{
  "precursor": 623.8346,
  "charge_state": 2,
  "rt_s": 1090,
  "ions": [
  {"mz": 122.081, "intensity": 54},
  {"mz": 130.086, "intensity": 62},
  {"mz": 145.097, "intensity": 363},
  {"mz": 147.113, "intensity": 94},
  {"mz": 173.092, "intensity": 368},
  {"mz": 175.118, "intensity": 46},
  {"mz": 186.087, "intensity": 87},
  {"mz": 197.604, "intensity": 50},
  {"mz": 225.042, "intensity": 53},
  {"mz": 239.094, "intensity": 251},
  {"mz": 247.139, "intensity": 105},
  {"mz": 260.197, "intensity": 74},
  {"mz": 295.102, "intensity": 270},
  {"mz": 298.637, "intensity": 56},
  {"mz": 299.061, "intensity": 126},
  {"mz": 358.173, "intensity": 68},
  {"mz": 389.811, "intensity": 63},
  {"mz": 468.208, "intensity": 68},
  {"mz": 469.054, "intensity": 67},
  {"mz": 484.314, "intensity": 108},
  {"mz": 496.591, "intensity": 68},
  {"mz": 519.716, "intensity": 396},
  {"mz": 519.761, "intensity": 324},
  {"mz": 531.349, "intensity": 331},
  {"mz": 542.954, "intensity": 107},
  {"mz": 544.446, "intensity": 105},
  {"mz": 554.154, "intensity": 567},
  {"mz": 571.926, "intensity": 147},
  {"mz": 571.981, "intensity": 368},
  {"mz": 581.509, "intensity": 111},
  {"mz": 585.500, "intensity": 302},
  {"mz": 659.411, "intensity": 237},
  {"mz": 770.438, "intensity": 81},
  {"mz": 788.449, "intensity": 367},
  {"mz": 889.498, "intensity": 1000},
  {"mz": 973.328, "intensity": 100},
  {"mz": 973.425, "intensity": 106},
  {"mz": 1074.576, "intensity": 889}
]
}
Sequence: TAGQTEQGTLIK
Probability: 0.99
Alternative assignments: none close
Mods: none
Formula: C52H91N15O20
Monoisotopic mass: 1245.6565 Da
Explained intensity: 50%
Backbone bonds with an ion: 7 of 11
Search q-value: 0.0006
Protein: Cation-transporting ATPase (SS50377_17669, V6LEI0)
Species: Spironucleus salmonicida
Neutral mass: 1245.655 Da
Ions assigned: 889.50 y8 | 1074.58 y10 | 173.09 b2 | 788.45 y7 | 145.10 a2 | 531.35 y5 | 659.41 y6 | 147.11 y1 | 186.09 int. GQ | 770.44 y7-18 | 260.20 y2 | 358.17 b4 | 130.09 y1-17

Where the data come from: Biological source: Spironucleus salmonicida. Sample conditions: extract: native anti-HA co-immunoprecipitation eluate. The sample was digested using trypsin. Spectra were acquired on Orbitrap Fusion Lumos.